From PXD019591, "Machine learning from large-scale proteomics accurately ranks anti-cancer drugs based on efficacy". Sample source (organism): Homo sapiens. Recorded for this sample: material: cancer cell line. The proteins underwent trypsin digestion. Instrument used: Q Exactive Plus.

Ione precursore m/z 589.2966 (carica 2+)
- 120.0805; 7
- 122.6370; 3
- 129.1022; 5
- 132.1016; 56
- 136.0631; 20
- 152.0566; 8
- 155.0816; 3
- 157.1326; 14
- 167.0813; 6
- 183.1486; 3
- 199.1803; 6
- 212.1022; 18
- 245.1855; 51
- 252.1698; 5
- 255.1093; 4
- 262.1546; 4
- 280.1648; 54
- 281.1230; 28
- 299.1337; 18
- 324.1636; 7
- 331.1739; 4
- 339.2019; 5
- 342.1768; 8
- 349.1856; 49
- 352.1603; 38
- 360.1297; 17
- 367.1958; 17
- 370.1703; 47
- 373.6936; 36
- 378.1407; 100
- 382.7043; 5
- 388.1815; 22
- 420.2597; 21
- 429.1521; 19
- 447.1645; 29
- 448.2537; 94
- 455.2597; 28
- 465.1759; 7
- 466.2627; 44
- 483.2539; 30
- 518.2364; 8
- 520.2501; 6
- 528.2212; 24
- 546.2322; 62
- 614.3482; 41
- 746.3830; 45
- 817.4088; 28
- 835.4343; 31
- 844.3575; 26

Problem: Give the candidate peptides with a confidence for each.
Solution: S[+79.9663]PISVPGGSALI
Est. probability: 99%

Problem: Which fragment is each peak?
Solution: 132.1016 y1 | 155.0816 internal-PG | 167.0813 b2-H3PO4 | 212.1022 internal-PGG | 245.1855 y2 | 280.1648 b3-H3PO4 | 299.1337 internal-PGGS | 360.1297 b3-H2O | 367.1958 b4-H3PO4 | 370.1703 internal-PGGSA | 378.1407 b3 | 447.1645 b4-H2O | 465.1759 b4 | 466.2627 b5-H3PO4 | 483.2539 internal-PGGSAL | 546.2322 b5-H2O | 614.3482 y7 | 835.4343 b10-H3PO4 | 844.3575 b9-H2O

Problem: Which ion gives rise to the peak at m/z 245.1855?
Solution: It is y2 at m/z 245.1855: the last 2 residues (LI), charge 1+.